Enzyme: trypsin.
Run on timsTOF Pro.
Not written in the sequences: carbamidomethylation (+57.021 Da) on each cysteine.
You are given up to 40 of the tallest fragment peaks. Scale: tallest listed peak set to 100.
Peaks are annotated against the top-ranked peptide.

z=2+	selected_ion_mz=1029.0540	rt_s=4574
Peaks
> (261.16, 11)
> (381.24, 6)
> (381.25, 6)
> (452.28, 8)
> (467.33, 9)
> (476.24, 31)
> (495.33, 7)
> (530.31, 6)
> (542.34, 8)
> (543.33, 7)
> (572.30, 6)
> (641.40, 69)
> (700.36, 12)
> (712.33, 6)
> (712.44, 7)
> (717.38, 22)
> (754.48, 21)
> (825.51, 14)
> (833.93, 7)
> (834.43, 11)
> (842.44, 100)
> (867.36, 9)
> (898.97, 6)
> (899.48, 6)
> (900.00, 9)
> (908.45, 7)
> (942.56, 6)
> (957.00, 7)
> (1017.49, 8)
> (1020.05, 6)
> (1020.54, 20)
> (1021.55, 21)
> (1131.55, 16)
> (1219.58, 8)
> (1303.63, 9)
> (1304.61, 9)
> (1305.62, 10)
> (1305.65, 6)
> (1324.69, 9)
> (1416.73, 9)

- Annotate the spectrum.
  476.24 (y4) | 717.38 (y7) | 1017.49 (y9) | 1131.55 (y10) | 1303.63 (y12) | 1416.73 (y13) | 842.44 (y16^2+) | 898.97 (y17^2+) | 261.16 (b2) | 641.40 (b6) | 754.48 (b7) | 825.51 (b8) | 572.30 (y5-17) | 700.36 (y7-17) | 833.93 (y16-17^2+) | 1020.05 (parent-18^2+) | 1020.54 (parent-17^2+) | 381.25 (int LPAV) | 834.43 (y16-17^2+ M+1)

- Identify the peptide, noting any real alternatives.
  IFLPAVLATNNWGALNQSK
How sure: 0.99